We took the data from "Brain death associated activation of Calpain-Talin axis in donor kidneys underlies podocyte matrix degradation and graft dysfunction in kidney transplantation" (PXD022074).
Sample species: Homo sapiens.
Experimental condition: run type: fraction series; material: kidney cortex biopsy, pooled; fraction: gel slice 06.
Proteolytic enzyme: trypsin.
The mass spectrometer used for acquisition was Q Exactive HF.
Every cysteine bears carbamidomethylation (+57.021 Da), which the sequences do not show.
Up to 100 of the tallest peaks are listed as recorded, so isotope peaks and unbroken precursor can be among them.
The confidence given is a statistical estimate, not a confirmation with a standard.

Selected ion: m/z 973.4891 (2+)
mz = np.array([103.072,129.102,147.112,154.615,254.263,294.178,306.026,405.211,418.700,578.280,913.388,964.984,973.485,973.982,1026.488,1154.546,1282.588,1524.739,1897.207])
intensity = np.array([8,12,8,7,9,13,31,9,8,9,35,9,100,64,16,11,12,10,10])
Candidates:
- RFSTEYELQQLEQFK [0.99]
Elemental formula: C88H132N22O28; Calculated mass: 1944.9581 Da; Precursor error: +2.8 ppm; Matched intensity: 78%; Cleavages seen: 7 of 14; Source protein: Aminopeptidase N (ANPEP, P15144); Position in protein: 908-922; Taxon: Homo sapiens; Order not shown by the fragments: R1-E7, L11-E12
Assigned peaks: y1-H2O at 129.102, y1 at 147.112, y2 at 294.178, y3-NH3 at 405.211, b7 at 913.388, precursor-NH3^2+ at 964.984, precursor^2+ at 973.485, precursor^2+ isotope at 973.982, b8 at 1026.488, b9 at 1154.546, b10 at 1282.588, b12 at 1524.739